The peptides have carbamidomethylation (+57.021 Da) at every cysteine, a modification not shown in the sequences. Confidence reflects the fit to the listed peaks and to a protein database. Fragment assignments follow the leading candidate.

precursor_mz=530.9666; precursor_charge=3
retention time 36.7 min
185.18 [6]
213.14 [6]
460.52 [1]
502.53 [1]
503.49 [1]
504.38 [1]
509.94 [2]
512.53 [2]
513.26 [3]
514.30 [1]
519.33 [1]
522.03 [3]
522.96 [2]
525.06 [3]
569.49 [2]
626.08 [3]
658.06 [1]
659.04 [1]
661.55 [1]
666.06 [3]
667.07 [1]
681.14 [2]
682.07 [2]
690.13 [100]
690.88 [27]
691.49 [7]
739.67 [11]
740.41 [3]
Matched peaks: y6 740.41 | y10++ 626.08 | y12++ +GA 690.13 | y13++ +V 739.67 | b2 +IV 213.14 | a2 185.18 | parent-H2O+++ 525.06
Peptide call: IVGALLHFGNM[Oxidation]KFK - 99%
Mods: oxidation on M11; Theoretical neutral mass: 1589.8752 Da; Cleavages seen: 4 of 13; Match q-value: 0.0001; Neutral mass: 1589.878 Da

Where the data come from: Sample conditions: run type: standard; material: synthetic tryptic peptide pool. The instrument in this experiment was Orbitrap Fusion ETD; ions were fragmented by CID. MS2 resolution: low (0.5 m/z tolerance). Origin: chemical peptide synthesis.